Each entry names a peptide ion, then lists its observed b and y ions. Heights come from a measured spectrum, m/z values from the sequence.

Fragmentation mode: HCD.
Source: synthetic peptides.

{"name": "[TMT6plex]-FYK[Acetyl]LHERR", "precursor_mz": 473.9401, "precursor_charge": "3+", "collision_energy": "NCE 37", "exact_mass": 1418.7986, "masses": [166.114, 175.119, 230.635, 299.164, 331.220, 355.706, 377.239, 440.759, 460.263, 480.779, 522.291, 540.302, 545.300, 597.322, 623.351, 710.407, 823.492, 960.550, 1089.593], "heights": [550, 1000, 20, 90, 190, 100, 230, 30, 190, 140, 150, 240, 120, 90, 220, 560, 270, 60, 60], "assignment": ["y2²⁺", "y1", "y3²⁺", "y4²⁺", "y2", "y5²⁺", "b1", "y6²⁺", "y3", "b5²⁺", "y7²⁺", "b2", "b6²⁺", "y4", "b7²⁺", "y5", "b4", "b5", "b6"]}

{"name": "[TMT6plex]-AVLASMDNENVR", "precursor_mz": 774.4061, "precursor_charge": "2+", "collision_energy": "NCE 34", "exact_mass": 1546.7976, "masses": [175.119, 274.187, 301.207, 388.230, 400.276, 513.360, 517.273, 584.397, 631.316, 671.429, 746.343, 802.469, 877.383, 917.496, 964.415, 1031.539, 1035.452, 1148.536, 1160.582, 1247.605, 1274.625, 1373.693], "heights": [440, 90, 980, 280, 900, 550, 50, 420, 1000, 260, 70, 80, 60, 360, 180, 60, 260, 270, 90, 170, 50, 50], "assignment": ["y1", "y2", "b1", "y3", "b2", "b3", "y4", "b4", "y5", "b5", "y6", "b6", "y7", "b7", "y8", "b8", "y9", "y10", "b9", "y11", "b10", "b11"]}

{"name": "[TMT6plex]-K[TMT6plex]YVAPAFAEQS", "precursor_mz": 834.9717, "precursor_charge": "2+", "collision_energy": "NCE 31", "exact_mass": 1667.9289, "masses": [234.108, 363.151, 434.188, 509.328, 544.847, 581.257, 587.428, 618.381, 653.900, 718.421, 749.346, 750.491, 782.450, 820.384, 849.560, 920.597, 1088.687, 1235.755, 1306.792, 1435.835], "heights": [160, 40, 20, 70, 470, 20, 100, 720, 750, 1000, 160, 90, 630, 30, 240, 480, 120, 110, 100, 110], "assignment": ["y2", "y3", "y4", "b5²⁺", "b6²⁺", "y5", "b1", "b7²⁺", "b8²⁺", "b9²⁺", "y7", "b2", "b10²⁺", "y8", "b3", "b4", "b6", "b7", "b8", "b9"]}

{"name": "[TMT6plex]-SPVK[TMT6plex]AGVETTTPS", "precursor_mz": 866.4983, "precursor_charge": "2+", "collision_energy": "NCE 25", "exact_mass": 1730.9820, "masses": [203.103, 304.150, 317.202, 513.323, 549.358, 613.879, 664.403, 708.401, 714.927, 765.451, 870.581, 941.618, 1097.708, 1226.751, 1415.794, 1428.846, 1529.894], "heights": [170, 40, 80, 10, 40, 100, 90, 10, 220, 1000, 20, 10, 20, 10, 20, 20, 20], "assignment": ["y2", "y3", "b1", "b3", "b7²⁺", "b8²⁺", "b9²⁺", "y12²⁺", "b10²⁺", "b11²⁺", "b4", "b5", "b7", "b8", "y12", "b10", "b11"]}